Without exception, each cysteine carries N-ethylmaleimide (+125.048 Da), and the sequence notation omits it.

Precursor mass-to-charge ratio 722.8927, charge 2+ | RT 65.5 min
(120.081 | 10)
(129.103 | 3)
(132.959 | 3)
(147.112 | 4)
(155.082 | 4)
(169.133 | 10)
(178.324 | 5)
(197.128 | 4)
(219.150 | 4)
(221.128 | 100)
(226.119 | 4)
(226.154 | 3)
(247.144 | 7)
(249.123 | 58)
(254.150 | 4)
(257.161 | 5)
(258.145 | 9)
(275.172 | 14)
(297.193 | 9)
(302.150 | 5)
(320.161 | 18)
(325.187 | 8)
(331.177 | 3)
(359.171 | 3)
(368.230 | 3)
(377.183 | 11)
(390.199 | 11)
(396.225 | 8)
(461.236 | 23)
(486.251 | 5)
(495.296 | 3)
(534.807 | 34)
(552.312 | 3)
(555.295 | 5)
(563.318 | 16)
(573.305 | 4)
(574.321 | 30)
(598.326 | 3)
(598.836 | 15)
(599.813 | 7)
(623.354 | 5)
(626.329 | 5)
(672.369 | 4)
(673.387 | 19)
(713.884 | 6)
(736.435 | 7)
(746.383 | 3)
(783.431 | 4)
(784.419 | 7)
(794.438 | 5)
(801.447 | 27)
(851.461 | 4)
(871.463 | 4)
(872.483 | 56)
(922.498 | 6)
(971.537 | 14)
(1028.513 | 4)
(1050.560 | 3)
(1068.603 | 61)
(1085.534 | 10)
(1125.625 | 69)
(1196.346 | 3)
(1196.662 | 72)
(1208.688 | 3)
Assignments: 147.112 = y1 +K, 275.172 = y2 +Q, 390.199 = y3 +D, 461.236 = y4 +A, 574.321 = y5 +L, 673.387 = y6 +V, 801.447 = y7 +Q, 872.483 = y8 +A, 1068.603 = y10 +PV, 534.807 = y10 2+, 1125.625 = y11 +G, 563.318 = y11 2+, 1196.662 = y12 +A, 598.836 = y12 2+, 672.369 = y13 2+ +F, 249.123 = b2 +TF, 320.161 = b3 +A, 377.183 = b4 +G, 573.305 = b6 +PV, 871.463 = b9 +AQV, 129.103 = y1-H2O, 257.161 = y2-H2O, 258.145 = y2-NH3, 783.431 = y7-H2O, 784.419 = y7-NH3, 302.150 = b3-H2O, 359.171 = b4-H2O, 555.295 = b6-H2O, 626.329 = b7-H2O, 221.128 = a2, 713.884 = prec-H2O 2+, 155.082 = internal GP, 169.133 = internal PV-CO, 197.128 = internal PV, 226.119 = internal AGP, 254.150 = internal GPV, 325.187 = internal AGPV, 396.225 = internal PVAQ, 495.296 = internal PVAQV, 120.081 = immonium F
Likeliest peptide: TFAGPVAQVLADQK - firm
Mods: none
Molecular formula: C65H105N17O20
Theoretical neutral mass: 1443.7722 Da
Explained intensity: 86%
Residues the ladder does not order: P5-V6

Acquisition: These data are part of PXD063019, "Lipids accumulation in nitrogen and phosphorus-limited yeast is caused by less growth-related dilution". The study covers Yarrowia lipolytica and Rhodotorula toruloides. Sample conditions: strain: IFO0880; material: cells; method: label-free data-dependent acquisition, Orbitrap Fusion Lumos. The protease used was trypsin. Acquired with HCD fragmentation.